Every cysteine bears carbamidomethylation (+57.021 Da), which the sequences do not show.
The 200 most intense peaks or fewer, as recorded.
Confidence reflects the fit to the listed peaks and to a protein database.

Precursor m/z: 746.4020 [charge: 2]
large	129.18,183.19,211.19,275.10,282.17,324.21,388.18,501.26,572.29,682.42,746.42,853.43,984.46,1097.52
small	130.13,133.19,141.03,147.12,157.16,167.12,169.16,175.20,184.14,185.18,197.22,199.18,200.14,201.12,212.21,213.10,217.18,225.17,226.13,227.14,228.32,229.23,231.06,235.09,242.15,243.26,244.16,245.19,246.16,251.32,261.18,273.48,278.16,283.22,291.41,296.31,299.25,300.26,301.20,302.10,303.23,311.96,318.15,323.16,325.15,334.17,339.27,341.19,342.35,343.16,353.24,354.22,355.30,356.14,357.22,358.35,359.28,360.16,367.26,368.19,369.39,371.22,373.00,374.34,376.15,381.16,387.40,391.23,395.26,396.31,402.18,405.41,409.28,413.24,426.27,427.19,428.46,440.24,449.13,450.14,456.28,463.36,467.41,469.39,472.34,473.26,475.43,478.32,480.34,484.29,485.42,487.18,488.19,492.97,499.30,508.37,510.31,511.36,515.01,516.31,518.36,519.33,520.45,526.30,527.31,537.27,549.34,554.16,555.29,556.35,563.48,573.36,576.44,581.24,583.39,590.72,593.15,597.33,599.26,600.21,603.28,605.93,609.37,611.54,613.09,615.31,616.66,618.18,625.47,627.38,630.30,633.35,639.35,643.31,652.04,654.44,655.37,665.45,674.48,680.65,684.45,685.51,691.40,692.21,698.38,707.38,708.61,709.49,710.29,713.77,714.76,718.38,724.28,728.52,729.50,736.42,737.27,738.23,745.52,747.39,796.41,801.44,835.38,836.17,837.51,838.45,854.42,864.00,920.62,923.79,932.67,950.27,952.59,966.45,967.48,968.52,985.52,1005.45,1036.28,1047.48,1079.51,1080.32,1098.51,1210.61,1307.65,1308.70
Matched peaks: {"147.12": "y1 +K", "261.18": "y2 +N", "376.15": "y3 +D", "572.29": "y5 +PV", "796.41": "y7 +SH", "853.43": "y8 +G", "427.19": "y8(2+)", "984.46": "y9 +M", "1097.52": "y10 +I", "1210.61": "y11 +L", "1307.65": "y12 +P", "654.44": "y12(2+)", "185.18": "b2 +IA", "282.17": "b3 +P", "395.26": "b4 +L", "508.37": "b5 +I", "639.35": "b6 +M", "129.18": "y1-H2O", "244.16": "y2-NH3", "691.40": "y6-H2O", "835.38": "y8-H2O", "966.45": "y9-H2O", "1079.51": "y10-H2O", "167.12": "b2-H2O", "157.16": "a2", "367.26": "a4", "480.34": "a5", "573.36": "y5 M+1", "854.42": "y8 M+1", "985.52": "y9 M+1", "1098.51": "y10 M+1", "1308.70": "y12 M+1"}
Hits:
#1 IAPLIMGSHPVDNK (confidence 99%)
Formula: C66H110N18O19S
Calculated monoisotopic mass: 1490.7915 Da
Explained intensity: 23%
Bonds covered: 10 of 13
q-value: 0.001
Protein: Mediator of RNA polymerase II transcription subunit 1 (MED1, Q15648)
Species: Homo sapiens
Neutral mass: 1490.789 Da

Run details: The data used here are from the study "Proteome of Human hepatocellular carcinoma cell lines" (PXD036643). The sample was prepared from Homo sapiens. The digestion used trypsin. Precursors were fragmented using HCD; instrument: Q Exactive HF. Fragment m/z values are accurate only to about 0.5.